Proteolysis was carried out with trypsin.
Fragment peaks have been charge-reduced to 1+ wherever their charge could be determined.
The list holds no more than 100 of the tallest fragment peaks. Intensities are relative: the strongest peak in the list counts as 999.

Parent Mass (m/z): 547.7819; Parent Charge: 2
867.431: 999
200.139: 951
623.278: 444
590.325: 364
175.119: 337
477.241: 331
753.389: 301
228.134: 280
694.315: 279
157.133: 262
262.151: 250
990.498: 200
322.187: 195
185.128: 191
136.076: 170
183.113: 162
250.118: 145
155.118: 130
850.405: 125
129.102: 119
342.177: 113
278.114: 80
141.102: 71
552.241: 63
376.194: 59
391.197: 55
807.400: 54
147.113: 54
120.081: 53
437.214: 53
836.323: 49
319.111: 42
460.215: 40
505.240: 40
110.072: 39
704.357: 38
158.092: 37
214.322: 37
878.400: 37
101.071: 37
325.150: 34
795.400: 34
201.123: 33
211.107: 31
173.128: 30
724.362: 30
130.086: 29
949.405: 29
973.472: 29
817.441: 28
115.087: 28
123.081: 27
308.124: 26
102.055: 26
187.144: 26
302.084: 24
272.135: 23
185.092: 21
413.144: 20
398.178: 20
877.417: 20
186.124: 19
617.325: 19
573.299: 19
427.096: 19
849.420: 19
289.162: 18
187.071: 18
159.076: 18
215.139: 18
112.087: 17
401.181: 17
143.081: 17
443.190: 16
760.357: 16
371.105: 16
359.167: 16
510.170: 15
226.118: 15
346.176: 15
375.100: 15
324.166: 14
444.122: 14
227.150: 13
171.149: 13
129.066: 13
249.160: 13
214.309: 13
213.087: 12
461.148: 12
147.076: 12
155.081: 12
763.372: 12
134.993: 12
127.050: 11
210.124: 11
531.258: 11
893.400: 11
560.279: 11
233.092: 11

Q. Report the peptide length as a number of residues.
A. Length: 9 residues.

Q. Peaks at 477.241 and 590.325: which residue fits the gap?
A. Subtraction gives 113.084, which matches the residue mass of leucine or isoleucine (L/I) (113.084).

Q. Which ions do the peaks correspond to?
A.
| m/z | ion |
|---|---|
| 867.431 | y7 |
| 200.139 | a2 |
| 590.325 | y5 |
| 175.119 | y1 |
| 477.241 | y4 |
| 753.389 | y6 |
| 228.134 | b2 |
| 136.076 | immonium Y |
| 250.118 | internal NY-CO |
| 850.405 | y7-NH3 |
| 342.177 | b3 |
| 278.114 | internal NY |
| 376.194 | y3 |
| 391.197 | internal INY |
| 460.215 | y4-NH3 |
| 505.240 | b4 |
| 158.092 | y1-NH3 |
| 325.150 | b3-NH3 |
| 211.107 | b2-NH3 |
| 187.144 | internal IT-CO |
| 272.135 | y2-NH3 |
| 573.299 | y5-NH3 |
| 849.420 | y7-H2O |
| 289.162 | y2 |
| 215.139 | internal IT |
| 112.087 | immonium R-NH3 |
| 359.167 | y3-NH3 |
| 324.166 | b3-H2O |
| 210.124 | b2-H2O |

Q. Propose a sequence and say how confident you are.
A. NINYITSNR [firm]

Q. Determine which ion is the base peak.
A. m/z 867.431 is due to y7, that is, the last 7 residues (NYITSNR), charge 1+.

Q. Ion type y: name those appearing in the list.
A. y1, y2, y3, y4, y5, y6 and y7.

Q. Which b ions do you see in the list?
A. b2, b3 and b4.